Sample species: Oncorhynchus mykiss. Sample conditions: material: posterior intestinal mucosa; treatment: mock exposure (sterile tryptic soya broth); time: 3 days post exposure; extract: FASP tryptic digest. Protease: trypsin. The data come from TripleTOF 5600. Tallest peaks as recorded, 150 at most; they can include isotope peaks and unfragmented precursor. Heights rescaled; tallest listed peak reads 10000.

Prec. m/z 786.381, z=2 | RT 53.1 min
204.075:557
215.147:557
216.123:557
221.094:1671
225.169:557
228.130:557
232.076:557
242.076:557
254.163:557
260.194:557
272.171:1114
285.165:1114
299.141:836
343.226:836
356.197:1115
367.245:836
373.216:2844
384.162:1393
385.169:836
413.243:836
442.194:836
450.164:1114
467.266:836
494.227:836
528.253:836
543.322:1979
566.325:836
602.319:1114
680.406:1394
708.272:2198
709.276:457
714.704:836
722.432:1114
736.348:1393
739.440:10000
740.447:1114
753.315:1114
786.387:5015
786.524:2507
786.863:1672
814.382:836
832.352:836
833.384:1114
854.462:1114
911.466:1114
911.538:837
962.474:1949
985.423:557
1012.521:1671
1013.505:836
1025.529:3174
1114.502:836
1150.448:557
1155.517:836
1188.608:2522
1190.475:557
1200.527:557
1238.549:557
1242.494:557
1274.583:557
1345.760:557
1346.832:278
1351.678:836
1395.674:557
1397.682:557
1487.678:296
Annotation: 221.094 -> b2, 356.197 -> y3-NH3, 373.216 -> y3, 384.162 -> b3, 543.322 -> y5, 722.432 -> y7-NH3, 739.440 -> y7, 740.447 -> y7 13C, 854.462 -> y8, 1025.529 -> y10, 1188.608 -> y11, 1351.678 -> y12
Ranked matches: {"GYYYNGDPVGLPTR": "99%"}
Mods: none; Elemental formula: C72H102N18O22; Monoisotopic mass: 1570.7416 Da; Explained intensity: 36%; Backbone bonds with an ion: 7 of 13; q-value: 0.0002; Source protein: Ubiquitin-like modifier-activating enzyme ATG7 (atg7, A0A8K9VEZ5); Location: 83-96; Taxon: Oncorhynchus mykiss